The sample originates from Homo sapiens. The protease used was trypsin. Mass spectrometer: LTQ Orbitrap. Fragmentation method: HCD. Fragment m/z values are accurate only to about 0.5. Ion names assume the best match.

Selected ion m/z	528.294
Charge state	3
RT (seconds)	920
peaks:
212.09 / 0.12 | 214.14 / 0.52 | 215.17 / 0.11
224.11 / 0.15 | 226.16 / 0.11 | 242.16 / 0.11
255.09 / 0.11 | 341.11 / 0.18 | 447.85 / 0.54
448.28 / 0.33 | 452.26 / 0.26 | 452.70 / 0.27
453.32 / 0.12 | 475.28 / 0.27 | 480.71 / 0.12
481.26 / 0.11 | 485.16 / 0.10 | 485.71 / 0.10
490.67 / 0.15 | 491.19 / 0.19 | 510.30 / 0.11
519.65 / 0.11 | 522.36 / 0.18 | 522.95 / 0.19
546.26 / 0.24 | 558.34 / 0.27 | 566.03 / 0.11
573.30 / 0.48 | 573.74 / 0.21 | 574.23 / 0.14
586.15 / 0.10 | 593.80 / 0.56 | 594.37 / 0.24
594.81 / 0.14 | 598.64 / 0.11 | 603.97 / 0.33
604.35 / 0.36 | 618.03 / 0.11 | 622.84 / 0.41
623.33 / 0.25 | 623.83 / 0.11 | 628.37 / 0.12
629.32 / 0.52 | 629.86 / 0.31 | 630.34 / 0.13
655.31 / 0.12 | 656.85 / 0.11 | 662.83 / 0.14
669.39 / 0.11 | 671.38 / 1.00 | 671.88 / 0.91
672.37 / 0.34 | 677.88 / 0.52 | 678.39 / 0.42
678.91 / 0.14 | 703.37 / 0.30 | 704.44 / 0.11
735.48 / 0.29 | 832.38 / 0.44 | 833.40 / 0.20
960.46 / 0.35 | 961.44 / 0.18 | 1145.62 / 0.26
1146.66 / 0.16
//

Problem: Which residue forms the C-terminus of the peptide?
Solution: The residue is arginine (R).

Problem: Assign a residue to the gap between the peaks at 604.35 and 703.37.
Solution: The residue matching the gap of 99.02 is valine (V), residue mass 99.07.

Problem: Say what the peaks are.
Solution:
y11 2+	671.38
a2	214.14
y9 2+	573.30
y6	832.38
y10 2+	622.84
y4	604.35
y7	960.46
y11 3+	448.28
y5	703.37
y3	475.28
y9	1145.62
y6 isotope	833.40
y7 isotope	961.44
precursor-H2O 3+	522.36
y9 isotope	1146.66
b2-H2O	224.11
y7 2+	480.71
b2	242.16
y5 isotope	704.44

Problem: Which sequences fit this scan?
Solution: QLPVGKKEVEHYR [confident, 99%]

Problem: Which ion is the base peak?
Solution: The peak at m/z 671.38 belongs to y11 2+, i.e. the last 11 residues (PVGKKEVEHYR), charge 2+.

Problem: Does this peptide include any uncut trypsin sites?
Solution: Yes; the enzyme missed 2, after K6 and K7.

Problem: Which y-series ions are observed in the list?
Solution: y3, y4, y5, y6, y7, y9, y10 and y11.